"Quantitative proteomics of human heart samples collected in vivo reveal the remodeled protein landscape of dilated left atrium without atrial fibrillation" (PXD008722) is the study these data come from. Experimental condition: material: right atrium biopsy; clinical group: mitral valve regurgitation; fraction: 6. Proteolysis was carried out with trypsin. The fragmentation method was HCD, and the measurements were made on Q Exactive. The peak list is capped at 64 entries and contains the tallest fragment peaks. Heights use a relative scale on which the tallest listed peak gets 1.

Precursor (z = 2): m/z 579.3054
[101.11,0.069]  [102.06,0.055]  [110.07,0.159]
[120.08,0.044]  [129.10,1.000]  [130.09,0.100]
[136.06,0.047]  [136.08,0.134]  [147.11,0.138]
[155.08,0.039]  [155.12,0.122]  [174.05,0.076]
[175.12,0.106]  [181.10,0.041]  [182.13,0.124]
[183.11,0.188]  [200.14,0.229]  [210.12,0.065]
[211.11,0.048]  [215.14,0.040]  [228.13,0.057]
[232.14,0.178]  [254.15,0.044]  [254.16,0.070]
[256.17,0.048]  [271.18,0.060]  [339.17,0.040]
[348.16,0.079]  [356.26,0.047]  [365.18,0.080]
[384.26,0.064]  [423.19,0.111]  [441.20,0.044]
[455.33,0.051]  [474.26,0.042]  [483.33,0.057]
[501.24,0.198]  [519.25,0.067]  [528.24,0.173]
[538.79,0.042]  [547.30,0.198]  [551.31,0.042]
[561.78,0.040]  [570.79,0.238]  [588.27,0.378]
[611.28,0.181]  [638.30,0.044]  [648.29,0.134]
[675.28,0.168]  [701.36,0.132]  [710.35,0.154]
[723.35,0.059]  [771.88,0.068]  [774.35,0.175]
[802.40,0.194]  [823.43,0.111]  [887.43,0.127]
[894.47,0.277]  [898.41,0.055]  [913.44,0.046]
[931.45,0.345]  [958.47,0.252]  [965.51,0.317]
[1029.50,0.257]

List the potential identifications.
KAALVM[Oxidation]YW[Dioxidation]K
Confidence in the match: 90%

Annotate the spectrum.
| m/z | ion |
|---|---|
| 101.11 | a1 |
| 129.10 | y1-18 |
| 130.09 | y1-17 |
| 136.08 | imm Y |
| 147.11 | y1 |
| 182.13 | b2-18 |
| 183.11 | b2-17 |
| 200.14 | b2 |
| 254.15 | b3-17 |
| 256.17 | internal AAL |
| 271.18 | b3 |
| 348.16 | y2-17 |
| 356.26 | a4 |
| 365.18 | y2 |
| 384.26 | b4 |
| 455.33 | a5 |
| 483.33 | b5 |
| 528.24 | y3 |
| 547.30 | precursor-64^2 |
| 570.79 | precursor-17^2 |
| 611.28 | y4-64 |
| 675.28 | y4 |
| 710.35 | y5-64 |
| 774.35 | y5 |
| 823.43 | y6-64 |
| 887.43 | y6 |
| 894.47 | y7-64 |
| 958.47 | y7 |
| 965.51 | y8-64 |
| 1029.50 | y8 |

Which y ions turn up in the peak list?
y1, y2, y3, y4, y5, y6, y7 and y8.